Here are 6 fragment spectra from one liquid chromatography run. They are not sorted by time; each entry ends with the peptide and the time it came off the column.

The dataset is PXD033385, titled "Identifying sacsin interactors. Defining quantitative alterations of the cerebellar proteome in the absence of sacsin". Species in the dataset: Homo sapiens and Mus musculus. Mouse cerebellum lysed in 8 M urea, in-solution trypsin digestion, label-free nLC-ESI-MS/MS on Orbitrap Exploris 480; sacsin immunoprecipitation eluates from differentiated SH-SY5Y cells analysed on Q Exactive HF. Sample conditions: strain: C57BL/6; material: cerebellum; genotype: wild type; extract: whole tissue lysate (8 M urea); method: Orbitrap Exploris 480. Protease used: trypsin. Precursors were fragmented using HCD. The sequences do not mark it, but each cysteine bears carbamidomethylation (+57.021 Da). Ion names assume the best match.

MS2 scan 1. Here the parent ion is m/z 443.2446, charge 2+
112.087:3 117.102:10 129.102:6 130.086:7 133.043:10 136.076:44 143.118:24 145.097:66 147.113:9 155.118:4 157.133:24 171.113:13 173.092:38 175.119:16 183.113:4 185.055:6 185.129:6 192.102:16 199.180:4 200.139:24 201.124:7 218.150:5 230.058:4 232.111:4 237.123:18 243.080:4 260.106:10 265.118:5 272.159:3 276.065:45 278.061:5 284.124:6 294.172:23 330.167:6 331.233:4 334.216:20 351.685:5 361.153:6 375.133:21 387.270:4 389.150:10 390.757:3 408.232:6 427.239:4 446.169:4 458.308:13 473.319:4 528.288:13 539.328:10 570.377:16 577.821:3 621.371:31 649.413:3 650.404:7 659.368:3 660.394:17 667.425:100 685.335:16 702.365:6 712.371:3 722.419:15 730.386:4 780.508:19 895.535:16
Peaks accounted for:
ion	m/z
y_1	175.119
y_3	387.270
y_4	458.308
y_5	621.371
y_6	722.419
b_2	265.118
a_2	237.123
imm. R-17	112.087
imm. Y	136.076
Candidates: {"YTYALVR": "high"}
Likely co-fragmented peptide: TAVCDIPPRGLK (3+, m/z 442.91): y_1 147.113, b_2 173.092, b_3 272.159, y_4 473.319, y_6 667.425, y_7 780.508, y_8 895.535
Eluted at 32.0 min

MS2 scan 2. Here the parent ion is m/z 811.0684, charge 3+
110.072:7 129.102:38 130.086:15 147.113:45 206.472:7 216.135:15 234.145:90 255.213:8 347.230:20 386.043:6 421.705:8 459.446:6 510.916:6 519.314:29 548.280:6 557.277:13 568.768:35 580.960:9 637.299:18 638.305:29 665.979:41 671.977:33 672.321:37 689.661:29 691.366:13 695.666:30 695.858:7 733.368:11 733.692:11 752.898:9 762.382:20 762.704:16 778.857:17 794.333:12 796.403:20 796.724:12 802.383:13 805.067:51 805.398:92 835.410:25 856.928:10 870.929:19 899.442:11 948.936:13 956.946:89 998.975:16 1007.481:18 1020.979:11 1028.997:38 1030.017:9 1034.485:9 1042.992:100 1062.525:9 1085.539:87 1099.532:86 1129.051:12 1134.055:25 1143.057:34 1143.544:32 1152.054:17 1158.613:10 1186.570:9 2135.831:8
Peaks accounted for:
ion	m/z
y_1	147.113
y_2	234.145
y_3	347.230
y_5	519.314
y_7	691.366
y_11	1158.613
b_9^2+	568.768
b_10^2+	637.299
b_12^2+	778.857
b_13^2+	835.410
b_14^2+	870.929
b_15^2+	899.442
b_16^2+	956.946
b_17^2+	1007.481
b_18^2+	1042.992
b_19^2+	1099.532
b_20^2+	1143.057
y_1-18	129.102
y_1-17	130.086
y_2-18	216.135
y_14-18^2+	752.898
y_20-18^2+	1129.051
b_17-17^2+	998.975
b_18-17^2+	1034.485
b_20-18^2+	1134.055
parent-18^3+	805.067
parent-17^3+	805.398
imm. H	110.072
Candidates: {"RYTCEQAARHPWIAGDTALSK": "high"}
Eluted at 29.4 min

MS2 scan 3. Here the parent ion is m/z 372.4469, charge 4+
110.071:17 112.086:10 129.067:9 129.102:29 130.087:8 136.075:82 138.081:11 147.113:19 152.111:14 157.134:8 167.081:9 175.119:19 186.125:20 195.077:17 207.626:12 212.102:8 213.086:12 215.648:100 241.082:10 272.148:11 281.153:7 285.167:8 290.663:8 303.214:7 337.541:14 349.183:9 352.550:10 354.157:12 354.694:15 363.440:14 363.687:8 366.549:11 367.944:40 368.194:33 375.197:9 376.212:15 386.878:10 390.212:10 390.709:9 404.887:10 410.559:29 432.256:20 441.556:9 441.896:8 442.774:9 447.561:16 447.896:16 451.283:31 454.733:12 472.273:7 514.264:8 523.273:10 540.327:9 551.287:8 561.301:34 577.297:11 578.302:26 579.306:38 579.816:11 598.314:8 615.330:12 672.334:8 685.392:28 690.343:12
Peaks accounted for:
ion	m/z
y_1	147.113
y_2	303.214
y_2^2+	152.111
y_3	432.256
y_4	561.301
y_4^2+	281.153
y_5	690.343
y_8^2+	523.273
y_8^3+	349.183
y_9^2+	579.816
y_9^3+	386.878
y_10^2+	615.330
y_10^3+	410.559
b_11^3+	447.561
y_1-18	129.102
y_1-17	130.087
y_3-18^2+	207.626
y_4-18^2+	272.148
y_5-18	672.334
y_8-18^2+	514.264
b_2-17	241.082
b_5-18^2+	290.663
b_6-18^2+	354.694
b_7-18^2+	390.212
b_7-17^2+	390.709
b_8-18^2+	454.733
parent-18^4+	367.944
parent-17^4+	368.194
imm. R-17	112.086
b_11^3+ 13C	447.896
Candidates: {"QEALRQAEEERK": "high"}
Eluted at 14.9 min

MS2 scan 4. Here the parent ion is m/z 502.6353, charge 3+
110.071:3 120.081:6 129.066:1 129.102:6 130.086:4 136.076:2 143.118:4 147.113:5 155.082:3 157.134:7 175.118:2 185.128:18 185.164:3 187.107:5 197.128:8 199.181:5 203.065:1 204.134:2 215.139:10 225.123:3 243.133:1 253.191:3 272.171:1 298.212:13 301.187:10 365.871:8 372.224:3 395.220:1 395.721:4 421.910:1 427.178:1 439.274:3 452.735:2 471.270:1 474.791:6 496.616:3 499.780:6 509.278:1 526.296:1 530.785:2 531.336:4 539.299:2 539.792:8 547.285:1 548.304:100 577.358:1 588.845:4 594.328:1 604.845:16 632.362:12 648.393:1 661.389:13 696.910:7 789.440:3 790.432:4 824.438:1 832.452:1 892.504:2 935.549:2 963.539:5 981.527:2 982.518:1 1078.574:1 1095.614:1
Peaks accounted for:
ion	m/z
y_1	175.118
y_2	272.171
y_9^2+	471.270
y_10^2+	499.780
y_11	1095.614
y_11^2+	548.304
y_12^2+	604.845
y_13^2+	661.389
y_14^2+	696.910
b_2	185.128
b_3	298.212
y_10-17	981.527
y_11-17	1078.574
y_11-18^2+	539.299
y_11-17^2+	539.792
a_2	157.134
internal PG	155.082
Candidates: {"LAIIPGGGGTQRLPR": "high"}
Eluted at 38.4 min

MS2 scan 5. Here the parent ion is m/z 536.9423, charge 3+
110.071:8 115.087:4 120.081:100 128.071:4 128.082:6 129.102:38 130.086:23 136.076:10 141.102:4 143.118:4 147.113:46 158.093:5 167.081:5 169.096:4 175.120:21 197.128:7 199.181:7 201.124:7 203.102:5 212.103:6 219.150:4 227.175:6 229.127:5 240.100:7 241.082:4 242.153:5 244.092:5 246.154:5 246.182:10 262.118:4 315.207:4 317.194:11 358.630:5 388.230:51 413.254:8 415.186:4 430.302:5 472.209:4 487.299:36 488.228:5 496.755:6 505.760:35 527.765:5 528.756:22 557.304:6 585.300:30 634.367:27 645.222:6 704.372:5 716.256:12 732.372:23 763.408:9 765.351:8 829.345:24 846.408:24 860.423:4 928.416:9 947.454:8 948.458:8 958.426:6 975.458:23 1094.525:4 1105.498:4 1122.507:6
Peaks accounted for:
ion	m/z
y_1	175.120
y_2	246.154
y_3	317.194
y_4	388.230
y_5	487.299
y_6	634.367
y_7	763.408
b_4	472.209
b_5	585.300
b_6	732.372
b_7	846.408
b_8	975.458
b_8^2+	488.228
b_9	1122.507
y_1-17	158.093
y_2-17	229.127
y_8-17	860.423
b_8-17	958.426
b_9-17	1105.498
a_5	557.304
a_6	704.372
a_8	947.454
a_9	1094.525
internal NE	244.092
internal FN	262.118
imm. F	120.081
a_8 13C	948.458
Candidates: {"DREALFNEFVAAAR": "high"}
Eluted at 62.4 min

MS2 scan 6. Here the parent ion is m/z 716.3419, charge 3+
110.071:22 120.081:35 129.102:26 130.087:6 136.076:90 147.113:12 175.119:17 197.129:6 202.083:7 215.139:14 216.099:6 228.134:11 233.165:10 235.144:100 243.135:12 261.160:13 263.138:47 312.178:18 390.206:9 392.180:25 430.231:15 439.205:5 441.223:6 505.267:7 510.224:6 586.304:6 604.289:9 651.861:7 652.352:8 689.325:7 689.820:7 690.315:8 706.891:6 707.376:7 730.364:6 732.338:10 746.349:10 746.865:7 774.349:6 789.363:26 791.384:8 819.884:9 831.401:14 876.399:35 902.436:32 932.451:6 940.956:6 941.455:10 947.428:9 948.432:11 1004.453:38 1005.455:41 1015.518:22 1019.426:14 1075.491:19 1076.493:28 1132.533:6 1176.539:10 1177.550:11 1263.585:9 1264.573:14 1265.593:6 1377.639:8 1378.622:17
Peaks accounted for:
ion	m/z
y_1	147.113
y_4	430.231
y_6	730.364
y_7	831.401
y_8	902.436
y_9	1015.518
b_2	216.099
b_6	774.349
b_8	1019.426
b_8^2+	510.224
y_1-18	129.102
y_1-17	130.087
a_6	746.349
imm. H	110.071
imm. Y	136.076
Candidates: {"SQKWDEMNILATYHPADK": "high"}
Eluted at 50.4 min